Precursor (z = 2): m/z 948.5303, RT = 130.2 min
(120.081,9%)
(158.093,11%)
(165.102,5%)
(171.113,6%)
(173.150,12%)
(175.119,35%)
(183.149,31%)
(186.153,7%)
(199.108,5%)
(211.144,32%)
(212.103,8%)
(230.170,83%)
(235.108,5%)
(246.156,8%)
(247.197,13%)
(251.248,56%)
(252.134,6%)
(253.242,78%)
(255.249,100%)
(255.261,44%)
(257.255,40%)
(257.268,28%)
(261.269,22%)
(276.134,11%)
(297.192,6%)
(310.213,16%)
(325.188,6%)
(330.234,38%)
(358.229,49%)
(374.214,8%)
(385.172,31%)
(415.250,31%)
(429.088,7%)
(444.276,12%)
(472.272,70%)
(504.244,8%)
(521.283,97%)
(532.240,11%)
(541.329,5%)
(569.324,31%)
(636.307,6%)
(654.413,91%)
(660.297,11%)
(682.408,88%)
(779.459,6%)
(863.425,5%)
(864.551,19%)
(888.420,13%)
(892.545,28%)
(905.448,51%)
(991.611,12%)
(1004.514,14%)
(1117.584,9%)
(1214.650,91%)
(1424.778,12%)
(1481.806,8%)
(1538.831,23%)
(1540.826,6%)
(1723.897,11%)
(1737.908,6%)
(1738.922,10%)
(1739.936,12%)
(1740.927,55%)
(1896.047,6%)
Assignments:
120.081 → imm. F
158.093 → y1-NH3
171.113 → internal PT-CO
175.119 → y1
183.149 → internal PI-CO
199.108 → internal PT
211.144 → internal PI
212.103 → internal GGP
230.170 → whole tag
246.156 → y2
276.134 → internal FQ
310.213 → internal PIV
325.188 → internal GGPI
330.234 → a1
358.229 → b1
374.214 → y3
385.172 → internal PTAD
415.250 → b2
444.276 → a3
472.272 → b3
521.283 → y4
532.240 → internal PTADF
541.329 → a4
569.324 → b4
636.307 → y5
654.413 → a5
660.297 → internal PTADFQ
682.408 → b5
779.459 → b6
864.551 → a7
888.420 → y8-NH3
892.545 → b7
905.448 → y8
991.611 → b8
1004.514 → y9
1214.650 → y11
1424.778 → y13
1481.806 → y14
1538.831 → y15
1896.047 → precursor
Assignment: [TMT6plex]-QGGPIPIVPTADFQAR (very high)
Elemental formula: C83[13C]4H139N22[15N]O24; Monoisotopic mass: 1895.0468 Da; Error: -0.4 ppm; Observed mass: 1895.046 Da; Residues the ladder does not order: P9-A11

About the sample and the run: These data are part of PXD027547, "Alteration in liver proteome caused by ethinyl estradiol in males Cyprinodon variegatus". The origin of the sample is Cyprinodon variegatus. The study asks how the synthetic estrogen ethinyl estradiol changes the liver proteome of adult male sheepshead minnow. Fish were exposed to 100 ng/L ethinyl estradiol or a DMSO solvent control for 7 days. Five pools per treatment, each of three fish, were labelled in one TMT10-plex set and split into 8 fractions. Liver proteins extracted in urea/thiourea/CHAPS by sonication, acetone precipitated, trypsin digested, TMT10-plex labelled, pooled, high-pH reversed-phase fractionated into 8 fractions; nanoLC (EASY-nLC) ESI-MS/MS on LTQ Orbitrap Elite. The sample: run type: fraction series; material: liver; sex: male; TMT mix: 5 ethinyl estradiol 100 ng/L pools and 5 solvent control (DMSO) pools; time: 7 days exposure. Protein cleavage by trypsin. For these measurements the instrument was LTQ Orbitrap Elite.